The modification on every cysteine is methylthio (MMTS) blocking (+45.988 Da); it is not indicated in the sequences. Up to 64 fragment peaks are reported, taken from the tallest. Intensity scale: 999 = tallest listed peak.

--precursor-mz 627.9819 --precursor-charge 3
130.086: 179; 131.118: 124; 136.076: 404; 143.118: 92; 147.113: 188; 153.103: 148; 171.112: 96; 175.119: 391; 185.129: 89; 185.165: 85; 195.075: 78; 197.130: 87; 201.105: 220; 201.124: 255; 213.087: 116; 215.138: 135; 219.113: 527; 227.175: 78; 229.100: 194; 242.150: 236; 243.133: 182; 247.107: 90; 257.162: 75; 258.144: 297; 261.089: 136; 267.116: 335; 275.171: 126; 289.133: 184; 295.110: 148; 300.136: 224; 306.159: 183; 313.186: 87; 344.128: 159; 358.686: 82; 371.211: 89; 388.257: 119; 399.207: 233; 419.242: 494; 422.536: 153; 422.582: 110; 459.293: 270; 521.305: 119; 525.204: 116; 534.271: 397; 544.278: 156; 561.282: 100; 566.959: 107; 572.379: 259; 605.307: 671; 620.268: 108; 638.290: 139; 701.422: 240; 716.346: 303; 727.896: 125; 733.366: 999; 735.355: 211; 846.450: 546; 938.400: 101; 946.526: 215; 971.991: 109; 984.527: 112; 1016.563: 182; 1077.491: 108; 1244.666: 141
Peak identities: 175.119 -> y(1)+ | 306.159 -> y(2)+ | 419.242 -> y(3)+ | 534.271 -> y(4)+ | 605.307 -> y(5)+ | 733.366 -> y(6)+ | 846.450 -> y(7)+ | 1016.563 -> y(9)+ | 295.110 -> b(2)+ | 525.204 -> b(4)+ | 638.290 -> b(5)+ | 289.133 -> y(2)-NH3+ | 716.346 -> y(6)-NH3+ | 620.268 -> b(5)-H2O+ | 267.116 -> a(2)+ | 143.118 -> internal AV-CO | 171.112 -> internal AV | 197.130 -> internal TL-H2O | 201.105 -> internal PM-CO | 215.138 -> internal TL | 229.100 -> internal PM | 242.150 -> internal LQ | 261.089 -> internal ME | 300.136 -> internal PMA | 313.186 -> internal LQA | 399.207 -> internal PMAV | 136.076 -> immonium Y
ID: YMETLPMAVLQADIMR - secure, 99%
Modified residues: none; Calculated mass: 1880.9198 Da; Share of listed intensity explained: 56%; Cleavages seen: 11 of 15; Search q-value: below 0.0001; Source protein: Uncharacterized protein LOC103511713 (LOC103511713, A0A3Q0IYB8); Species: Diaphorina citri; Stretches of unproven order: Y1-M2, E3-T4, P6-M7, A8-V9

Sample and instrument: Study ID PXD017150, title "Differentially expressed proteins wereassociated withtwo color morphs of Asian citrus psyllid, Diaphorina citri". The sample was prepared from Diaphorina citri. Digested with trypsin. Tandem mass spectra were obtained on Q Exactive.